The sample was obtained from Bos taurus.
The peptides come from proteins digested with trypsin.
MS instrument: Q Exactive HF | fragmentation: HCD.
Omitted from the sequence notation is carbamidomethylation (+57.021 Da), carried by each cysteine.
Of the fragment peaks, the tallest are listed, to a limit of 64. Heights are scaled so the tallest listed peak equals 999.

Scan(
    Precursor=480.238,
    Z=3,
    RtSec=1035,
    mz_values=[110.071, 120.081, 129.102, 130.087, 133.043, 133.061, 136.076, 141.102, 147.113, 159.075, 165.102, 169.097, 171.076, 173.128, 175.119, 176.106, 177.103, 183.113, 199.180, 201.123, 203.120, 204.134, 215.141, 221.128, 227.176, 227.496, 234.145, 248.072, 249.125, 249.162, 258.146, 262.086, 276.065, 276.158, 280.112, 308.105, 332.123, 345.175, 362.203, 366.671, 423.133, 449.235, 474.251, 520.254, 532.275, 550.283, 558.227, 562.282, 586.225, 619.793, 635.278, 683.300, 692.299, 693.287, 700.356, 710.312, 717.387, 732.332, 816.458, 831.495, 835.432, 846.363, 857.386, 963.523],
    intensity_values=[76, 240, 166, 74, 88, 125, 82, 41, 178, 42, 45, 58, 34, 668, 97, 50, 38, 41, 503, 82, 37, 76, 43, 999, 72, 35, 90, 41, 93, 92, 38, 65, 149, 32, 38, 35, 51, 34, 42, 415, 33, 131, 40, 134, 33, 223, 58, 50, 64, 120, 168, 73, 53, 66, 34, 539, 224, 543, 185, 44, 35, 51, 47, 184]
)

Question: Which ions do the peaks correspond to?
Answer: y1 at 147.113, y2 at 276.158, y4 at 474.251, y6 at 717.387, y7 at 816.458, y8 at 963.523, y9²⁺ at 562.282, y10²⁺ at 619.793, b2 at 201.123, y1-H2O at 129.102, y1-NH3 at 130.087, y2-H2O at 258.146, y6-NH3 at 700.356, b2-H2O at 183.113, a2 at 173.128, internal DCF at 423.133, imm. F at 120.081, imm. C(cam) at 133.043

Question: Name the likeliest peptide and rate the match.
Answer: TVDCFVSRPTEK
Conf.: 99%

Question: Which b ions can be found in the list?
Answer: b2.